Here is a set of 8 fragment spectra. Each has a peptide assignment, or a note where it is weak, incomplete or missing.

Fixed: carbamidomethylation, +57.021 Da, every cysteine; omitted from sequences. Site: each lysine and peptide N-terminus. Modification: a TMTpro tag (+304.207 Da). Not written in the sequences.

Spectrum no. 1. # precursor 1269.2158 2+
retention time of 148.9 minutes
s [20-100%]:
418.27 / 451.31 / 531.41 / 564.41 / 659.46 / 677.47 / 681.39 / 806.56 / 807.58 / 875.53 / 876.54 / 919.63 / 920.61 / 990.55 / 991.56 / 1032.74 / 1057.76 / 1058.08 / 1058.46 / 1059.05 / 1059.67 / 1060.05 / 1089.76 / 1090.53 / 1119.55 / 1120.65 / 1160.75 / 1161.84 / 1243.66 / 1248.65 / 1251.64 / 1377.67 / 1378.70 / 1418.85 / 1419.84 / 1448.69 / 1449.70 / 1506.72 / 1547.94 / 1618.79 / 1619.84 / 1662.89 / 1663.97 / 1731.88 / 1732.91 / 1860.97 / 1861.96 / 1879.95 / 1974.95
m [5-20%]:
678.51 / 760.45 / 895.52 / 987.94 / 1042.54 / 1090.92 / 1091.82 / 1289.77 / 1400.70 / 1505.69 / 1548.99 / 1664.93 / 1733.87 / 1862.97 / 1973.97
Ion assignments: 418.27 b1+; 451.31 y1+; 531.41 b2+; 564.41 y2+; 659.46 b3+; 677.47 y3+; 678.51 y3+ 13C; 760.45 b4+; 806.56 y4+; 807.58 y4+ 13C; 875.53 b5+; 876.54 b5+ 13C; 919.63 y5+; 920.61 y5+ 13C; 990.55 b6+; 991.56 b6+ 13C; 1032.74 y6+; 1089.76 y7+; 1119.55 b7+; 1120.65 b7+ 13C; 1160.75 y8+; 1161.84 y8+ 13C; 1248.65 b8+; 1289.77 y9+; 1377.67 b9+; 1378.70 b9+ 13C; 1418.85 y10+; 1419.84 y10+ 13C; 1448.69 b10+; 1449.70 b10+ 13C; 1505.69 b11+; 1547.94 y11+; 1548.99 y11+ 13C; 1618.79 b12+; 1619.84 b12+ 13C; 1662.89 y12+; 1663.97 y12+ 13C; 1731.88 b13+; 1732.91 b13+ 13C; 1860.97 b14+; 1973.97 b15+; 1974.95 b15+ 13C
Top hit: LLQTDDEEEAGLLELLK
Est. probability: 99%
Species: Homo sapiens

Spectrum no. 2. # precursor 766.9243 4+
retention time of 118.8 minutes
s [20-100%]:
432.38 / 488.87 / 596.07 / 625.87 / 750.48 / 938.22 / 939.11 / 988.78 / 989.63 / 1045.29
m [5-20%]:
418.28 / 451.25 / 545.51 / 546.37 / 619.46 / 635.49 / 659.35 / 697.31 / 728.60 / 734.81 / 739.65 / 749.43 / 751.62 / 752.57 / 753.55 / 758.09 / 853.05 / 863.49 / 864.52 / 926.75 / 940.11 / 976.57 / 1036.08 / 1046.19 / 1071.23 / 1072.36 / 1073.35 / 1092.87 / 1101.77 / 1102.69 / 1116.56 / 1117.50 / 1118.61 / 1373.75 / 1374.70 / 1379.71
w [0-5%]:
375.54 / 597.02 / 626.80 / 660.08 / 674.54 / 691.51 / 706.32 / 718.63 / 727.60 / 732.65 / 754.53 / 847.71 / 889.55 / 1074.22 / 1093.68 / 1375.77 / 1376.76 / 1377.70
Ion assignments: 432.38 b5++; 488.87 b6++; 545.51 b7++; 596.07 b8++; 619.46 b3+; 625.87 y17+++; 659.35 y12++; 697.31 y19+++; 750.48 b4+; 751.62 b4+ 13C; 863.49 b5+; 864.52 b5+ 13C; 889.55 y16++; 938.22 y17++; 976.57 b6+; 988.78 y18++; 1045.29 y19++; 1101.77 y20++
Top hit: VSQMLILTPFQGQGHGAQLLETVHR
Est. probability: 99%
Species: Homo sapiens

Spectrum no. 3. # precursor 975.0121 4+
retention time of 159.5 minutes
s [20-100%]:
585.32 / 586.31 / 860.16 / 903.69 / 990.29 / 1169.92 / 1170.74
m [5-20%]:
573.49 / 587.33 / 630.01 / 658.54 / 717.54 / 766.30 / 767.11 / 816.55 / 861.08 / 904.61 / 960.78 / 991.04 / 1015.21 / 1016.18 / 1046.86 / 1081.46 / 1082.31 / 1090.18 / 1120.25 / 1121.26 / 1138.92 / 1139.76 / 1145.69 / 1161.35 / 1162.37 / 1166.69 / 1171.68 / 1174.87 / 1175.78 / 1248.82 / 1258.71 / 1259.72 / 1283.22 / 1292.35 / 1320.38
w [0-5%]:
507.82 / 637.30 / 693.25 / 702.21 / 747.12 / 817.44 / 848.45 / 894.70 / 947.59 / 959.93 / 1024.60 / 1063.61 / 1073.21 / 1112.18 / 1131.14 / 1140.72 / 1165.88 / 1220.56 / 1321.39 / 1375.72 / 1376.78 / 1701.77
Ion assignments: 573.49 b8++; 630.01 b9++; 658.54 b10++; 717.54 b4+; 747.12 y10++; 816.55 b5+; 817.44 b5+ 13C; 848.45 y4+; 860.16 y12++; 903.69 b6+; 904.61 b6+ 13C; 990.29 b16++; 1024.60 y15++; 1046.86 b17++; 1090.18 b18++; 1145.69 b8+; 1174.87 y18++ or y29+++; 1258.71 b9+; 1259.72 b9+ 13C; 1320.38 y21++; 1376.78 y22++
Top hit: ADIIVSELLGSFADNELSPECLDGAQHFLK
Est. probability: 90%
Species: Homo sapiens

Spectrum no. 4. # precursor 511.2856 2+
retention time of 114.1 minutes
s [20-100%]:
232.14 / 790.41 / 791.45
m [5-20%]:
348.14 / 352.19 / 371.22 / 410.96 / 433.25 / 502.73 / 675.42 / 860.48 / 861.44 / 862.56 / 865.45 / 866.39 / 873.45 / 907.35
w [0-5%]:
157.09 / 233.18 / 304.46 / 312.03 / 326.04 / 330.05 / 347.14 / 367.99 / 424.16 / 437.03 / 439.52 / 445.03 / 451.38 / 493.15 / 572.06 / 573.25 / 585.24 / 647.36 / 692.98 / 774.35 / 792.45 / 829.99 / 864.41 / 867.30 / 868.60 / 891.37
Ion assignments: none made
Top hit: unknown

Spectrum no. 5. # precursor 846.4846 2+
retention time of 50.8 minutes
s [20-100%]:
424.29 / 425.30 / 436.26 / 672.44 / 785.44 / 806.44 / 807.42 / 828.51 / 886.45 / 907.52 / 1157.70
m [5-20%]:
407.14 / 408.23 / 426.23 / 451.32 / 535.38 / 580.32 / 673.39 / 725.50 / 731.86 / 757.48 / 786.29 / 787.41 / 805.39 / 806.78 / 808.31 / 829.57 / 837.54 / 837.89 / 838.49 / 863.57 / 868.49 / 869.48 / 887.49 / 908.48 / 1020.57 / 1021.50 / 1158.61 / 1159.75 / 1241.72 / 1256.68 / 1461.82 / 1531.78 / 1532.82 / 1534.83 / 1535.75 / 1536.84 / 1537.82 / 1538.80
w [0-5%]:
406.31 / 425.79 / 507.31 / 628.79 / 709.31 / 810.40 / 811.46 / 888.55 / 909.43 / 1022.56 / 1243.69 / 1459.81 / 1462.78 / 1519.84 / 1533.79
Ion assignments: 436.26 b1+; 451.32 y1+; 507.31 a2+; 535.38 b2+; 580.32 y2+; 628.79 y8++; 672.44 b3+; 709.31 y3+; 757.48 a4+; 785.44 b4+; 786.29 b4+ 13C; 806.44 y4+; 837.54 precursor-H2O++; 868.49 b5-H2O+; 869.48 b5-H2O+ 13C; 886.45 b5+; 887.49 b5+ 13C; 907.52 y5+; 908.48 y5+ 13C; 1020.57 y6+; 1021.50 y6+ 13C; 1157.70 y7+; 1158.61 y7+ 13C; 1241.72 b8+; 1256.68 y8+
Top hit: MVHLTPEEK
Est. probability: 99%

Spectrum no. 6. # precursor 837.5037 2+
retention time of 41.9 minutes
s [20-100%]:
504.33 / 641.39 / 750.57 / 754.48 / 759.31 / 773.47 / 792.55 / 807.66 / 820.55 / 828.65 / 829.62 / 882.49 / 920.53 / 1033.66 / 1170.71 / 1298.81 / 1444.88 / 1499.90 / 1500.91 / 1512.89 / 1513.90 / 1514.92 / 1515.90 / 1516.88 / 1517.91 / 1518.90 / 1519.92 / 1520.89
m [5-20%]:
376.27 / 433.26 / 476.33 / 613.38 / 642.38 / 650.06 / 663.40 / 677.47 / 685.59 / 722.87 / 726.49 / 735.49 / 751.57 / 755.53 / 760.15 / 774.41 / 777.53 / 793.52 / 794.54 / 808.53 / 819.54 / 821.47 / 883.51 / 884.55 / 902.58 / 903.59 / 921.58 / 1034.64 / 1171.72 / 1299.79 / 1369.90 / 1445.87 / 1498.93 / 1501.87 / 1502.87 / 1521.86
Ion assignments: 376.27 b1+; 433.26 b2+; 476.33 a3+; 504.33 b3+; 613.38 a4+; 641.39 b4+; 642.38 b4+ 13C; 650.06 y10++; 726.49 a5+; 735.49 y4+; 750.57 b10++; 754.48 b5+; 755.53 b5+ 13C; 792.55 y5+; 793.52 y5+ 13C; 828.65 precursor-H2O++; 882.49 b6+; 883.51 b6+ 13C; 902.58 y6-H2O+; 903.59 y6-NH3+; 920.53 y6+; 1033.66 y7+; 1034.64 y7+ 13C; 1170.71 y8+; 1171.72 y8+ 13C; 1298.81 y10+; 1299.79 y10+ 13C; 1499.90 b10+; 1500.91 b10+ 13C
Top hit: AGAHLQGGAKR
Est. probability: 99%
Species: Homo sapiens

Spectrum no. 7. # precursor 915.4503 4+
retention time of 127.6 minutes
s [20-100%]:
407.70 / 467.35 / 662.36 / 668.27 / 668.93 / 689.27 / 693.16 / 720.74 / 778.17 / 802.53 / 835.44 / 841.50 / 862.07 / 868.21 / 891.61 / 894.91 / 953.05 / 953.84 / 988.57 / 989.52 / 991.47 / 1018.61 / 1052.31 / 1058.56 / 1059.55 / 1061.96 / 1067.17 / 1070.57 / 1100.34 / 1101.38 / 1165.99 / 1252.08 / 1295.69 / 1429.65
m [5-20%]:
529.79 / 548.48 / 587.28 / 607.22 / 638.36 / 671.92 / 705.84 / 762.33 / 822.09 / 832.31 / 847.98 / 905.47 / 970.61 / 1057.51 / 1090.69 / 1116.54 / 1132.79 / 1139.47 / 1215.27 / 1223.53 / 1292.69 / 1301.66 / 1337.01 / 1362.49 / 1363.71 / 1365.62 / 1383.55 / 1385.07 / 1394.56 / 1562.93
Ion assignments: 529.79 y10++; 668.27 b9++; 689.27 y6+; 802.53 y7+; 1052.31 b15++; 1058.56 y10+; 1067.17 y28+++; 1165.99 b17++; 1223.53 b18++; 1252.08 b19++; 1337.01 b21++; 1429.65 b23++
Top hit: VGPDTERIYDDDFFQNLDGVANALDNVDAR
Est. probability: 90%
Species: Homo sapiens

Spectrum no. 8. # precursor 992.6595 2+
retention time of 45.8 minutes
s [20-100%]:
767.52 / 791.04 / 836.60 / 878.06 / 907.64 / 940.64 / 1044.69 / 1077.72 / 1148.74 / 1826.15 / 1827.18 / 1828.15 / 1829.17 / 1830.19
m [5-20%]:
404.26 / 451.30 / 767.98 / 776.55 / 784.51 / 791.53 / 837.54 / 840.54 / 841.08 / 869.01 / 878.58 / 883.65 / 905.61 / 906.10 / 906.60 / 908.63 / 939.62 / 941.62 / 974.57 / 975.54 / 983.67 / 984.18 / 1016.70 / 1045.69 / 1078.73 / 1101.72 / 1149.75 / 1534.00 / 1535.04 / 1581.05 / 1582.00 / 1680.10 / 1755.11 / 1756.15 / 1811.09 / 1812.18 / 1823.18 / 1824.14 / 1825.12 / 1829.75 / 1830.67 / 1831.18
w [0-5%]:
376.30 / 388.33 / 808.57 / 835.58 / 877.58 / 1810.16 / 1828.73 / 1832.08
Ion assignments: 376.30 a1+; 404.26 b1+; 451.30 y1+; 767.52 b6++; 791.04 y6++; 808.57 a2+; 836.60 b2+; 837.54 b2+ 13C; 883.65 y2+; 907.64 b3+; 908.63 b3+ 13C; 940.64 y3+; 941.62 y3+ 13C; 983.67 precursor-H2O++; 1016.70 a4+; 1044.69 b4+; 1045.69 b4+ 13C; 1077.72 y4+; 1078.73 y4+ 13C; 1101.72 b5+; 1148.74 y5+; 1149.75 y5+ 13C; 1534.00 b6+; 1535.04 b6+ 13C; 1581.05 y6+; 1582.00 y6+ 13C
Top hit: VKAHGKK
Est. probability: 99%

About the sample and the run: Biological source: Homo sapiens. The proteins were cleaved with trypsin. These are CID spectra. The fragment scans are low resolution (about ±0.5 m/z).